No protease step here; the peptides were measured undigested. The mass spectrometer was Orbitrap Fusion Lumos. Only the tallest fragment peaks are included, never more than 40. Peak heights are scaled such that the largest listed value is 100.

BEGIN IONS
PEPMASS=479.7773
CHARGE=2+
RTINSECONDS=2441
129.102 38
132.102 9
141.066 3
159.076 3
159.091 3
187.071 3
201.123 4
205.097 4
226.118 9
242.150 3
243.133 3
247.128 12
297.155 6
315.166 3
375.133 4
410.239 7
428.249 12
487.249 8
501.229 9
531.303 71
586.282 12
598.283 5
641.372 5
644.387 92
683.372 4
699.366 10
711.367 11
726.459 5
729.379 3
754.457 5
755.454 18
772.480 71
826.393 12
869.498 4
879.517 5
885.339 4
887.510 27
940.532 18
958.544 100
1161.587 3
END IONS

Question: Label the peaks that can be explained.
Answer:
205.10	y(1)
531.30	y(4)
644.39	y(5)
772.48	y(6)
887.51	y(7)
187.07	b(2)
315.17	b(3)
428.25	b(4)
641.37	b(6)
754.46	b(7)
755.45	y(6)-NH3
869.50	y(7)-H2O
297.16	b(3)-H2O
410.24	b(4)-H2O
159.08	a(2)
726.46	a(7)
958.54	parent
159.09	W immonium

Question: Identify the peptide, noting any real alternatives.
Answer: ADKLGRLW (prob. 0.99)

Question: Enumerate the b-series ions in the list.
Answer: b2, b3, b4, b6 and b7.

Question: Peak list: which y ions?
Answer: y1, y4, y5, y6 and y7.

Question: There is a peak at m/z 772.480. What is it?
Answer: The peak at m/z 772.480 is assigned to y(6), which represents the last 6 residues (KLGRLW), charge 1+.

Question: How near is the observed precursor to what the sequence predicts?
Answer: The expected m/z is 479.7771, making the error +0.5 ppm.